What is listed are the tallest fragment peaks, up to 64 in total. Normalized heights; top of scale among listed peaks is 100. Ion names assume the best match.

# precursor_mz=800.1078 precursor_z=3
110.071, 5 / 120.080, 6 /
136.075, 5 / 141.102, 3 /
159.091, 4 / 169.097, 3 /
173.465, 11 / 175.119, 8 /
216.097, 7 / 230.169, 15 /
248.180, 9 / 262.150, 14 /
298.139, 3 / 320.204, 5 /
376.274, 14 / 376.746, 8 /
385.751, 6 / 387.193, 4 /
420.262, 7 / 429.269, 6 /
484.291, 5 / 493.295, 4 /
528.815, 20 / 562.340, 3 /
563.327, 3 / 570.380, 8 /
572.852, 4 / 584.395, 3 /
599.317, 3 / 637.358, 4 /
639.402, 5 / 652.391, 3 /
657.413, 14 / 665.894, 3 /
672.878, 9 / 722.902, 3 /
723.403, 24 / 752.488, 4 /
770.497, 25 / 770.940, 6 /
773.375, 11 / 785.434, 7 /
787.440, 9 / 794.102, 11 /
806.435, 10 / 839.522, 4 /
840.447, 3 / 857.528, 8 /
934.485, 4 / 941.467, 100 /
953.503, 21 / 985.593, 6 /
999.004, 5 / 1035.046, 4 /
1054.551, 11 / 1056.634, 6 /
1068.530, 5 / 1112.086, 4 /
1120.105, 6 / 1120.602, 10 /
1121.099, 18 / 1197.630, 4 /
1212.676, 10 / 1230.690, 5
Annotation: y1 (175.119); y9 (953.503); y10 (1068.530); y12²⁺ (806.435); b5 (787.440); b6²⁺ (572.852); b7²⁺ (665.894); b8²⁺ (723.403); b10²⁺ (840.447); parent-H2O³⁺ (794.102); imm F (120.080); imm W (159.091); cleaved tag (230.169)
ID: [+229.1629]-DTLIDK[+229.1629]WN[+0.9840]SFVSSITGR - 0.45; or something unlisted - 0.55

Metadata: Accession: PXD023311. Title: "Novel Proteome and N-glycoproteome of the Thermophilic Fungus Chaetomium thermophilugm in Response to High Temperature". This one is from Thermochaetoides thermophila. Recorded for this sample: strain: CGMCC 3.17990; material: mycelium; medium: CCM medium; time: 3 days growth; temperature: 30, 50 and 55 °C mixed in one TMT set; fraction: 14. Digestion protease: trypsin. Measured on Q Exactive Plus (HCD).